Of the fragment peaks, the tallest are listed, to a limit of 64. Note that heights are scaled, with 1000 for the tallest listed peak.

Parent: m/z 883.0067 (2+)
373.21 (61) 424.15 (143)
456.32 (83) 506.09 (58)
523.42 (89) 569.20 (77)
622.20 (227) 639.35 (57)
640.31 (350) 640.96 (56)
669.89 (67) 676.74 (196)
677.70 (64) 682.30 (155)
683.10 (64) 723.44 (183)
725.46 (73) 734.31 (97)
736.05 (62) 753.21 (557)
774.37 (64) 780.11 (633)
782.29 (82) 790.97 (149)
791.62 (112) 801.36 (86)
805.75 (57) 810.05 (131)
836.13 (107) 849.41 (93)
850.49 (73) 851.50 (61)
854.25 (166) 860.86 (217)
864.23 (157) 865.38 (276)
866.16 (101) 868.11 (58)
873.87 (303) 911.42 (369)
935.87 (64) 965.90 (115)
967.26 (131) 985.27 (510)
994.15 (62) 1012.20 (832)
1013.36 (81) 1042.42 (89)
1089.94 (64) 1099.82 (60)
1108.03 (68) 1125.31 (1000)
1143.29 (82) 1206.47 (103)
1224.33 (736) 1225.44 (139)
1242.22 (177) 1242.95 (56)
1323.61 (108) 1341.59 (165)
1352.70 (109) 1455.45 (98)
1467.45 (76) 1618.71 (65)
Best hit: AILDKVLTMGTVVNYK
Probability: 99%
Other candidates: none
Elemental formula: C80H137N19O23S
Intensity explained: 72%
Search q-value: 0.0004
From protein: LytR family transcriptional attenuator (C8U37_102135, A0A2T5IQC6)
Protein positions: 237-252
Precursor neutral mass: 1763.999 Da
Order not shown by the fragments: A1-I2
Peaks accounted for:
373.21 (61)[unknown] 424.15 (143)[y3]
456.32 (83)[y8++] 506.09 (58)[y4-NH3]
523.42 (89)[unknown] 569.20 (77)[unknown]
622.20 (227)[y5 or b6-H2O] 639.35 (57)[unknown]
640.31 (350)[b6] 640.96 (56)[unknown]
669.89 (67)[unknown] 676.74 (196)[y12++]
677.70 (64)[unknown] 682.30 (155)[unknown]
683.10 (64)[unknown] 723.44 (183)[unknown]
725.46 (73)[unknown] 734.31 (97)[y13++]
736.05 (62)[b7-NH3] 753.21 (557)[b7]
774.37 (64)[unknown] 780.11 (633)[y7]
782.29 (82)[unknown] 790.97 (149)[y14++]
791.62 (112)[unknown] 801.36 (86)[unknown]
805.75 (57)[unknown] 810.05 (131)[unknown]
836.13 (107)[b8-H2O] 849.41 (93)[unknown]
850.49 (73)[unknown] 851.50 (61)[unknown]
854.25 (166)[b8] 860.86 (217)[unknown]
864.23 (157)[unknown] 865.38 (276)[unknown]
866.16 (101)[unknown] 868.11 (58)[unknown]
873.87 (303)[precursor-H2O++] 911.42 (369)[y8]
935.87 (64)[unknown] 965.90 (115)[unknown]
967.26 (131)[b9-H2O] 985.27 (510)[b9]
994.15 (62)[y9-H2O] 1012.20 (832)[y9]
1013.36 (81)[y9 iso1] 1042.42 (89)[b10]
1089.94 (64)[unknown] 1099.82 (60)[unknown]
1108.03 (68)[unknown] 1125.31 (1000)[y10]
1143.29 (82)[b11] 1206.47 (103)[y11-H2O]
1224.33 (736)[y11] 1225.44 (139)[unknown]
1242.22 (177)[b12] 1242.95 (56)[unknown]
1323.61 (108)[b13-H2O] 1341.59 (165)[b13]
1352.70 (109)[y12] 1455.45 (98)[b14]
1467.45 (76)[y13] 1618.71 (65)[b15]

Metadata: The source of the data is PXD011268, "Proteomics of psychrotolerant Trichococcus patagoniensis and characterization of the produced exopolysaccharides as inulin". Organism: Trichococcus patagoniensis. Sample details: strain: DSM 18806T; material: cells; treatment: growth at 30 °C; extract: French press lysate, in-gel tryptic digest; fraction: gel slice a. The sample was digested using trypsin. The instrument was LTQ Orbitrap, and the fragmentation method was CID. The fragment scans are low resolution (about ±0.5 m/z).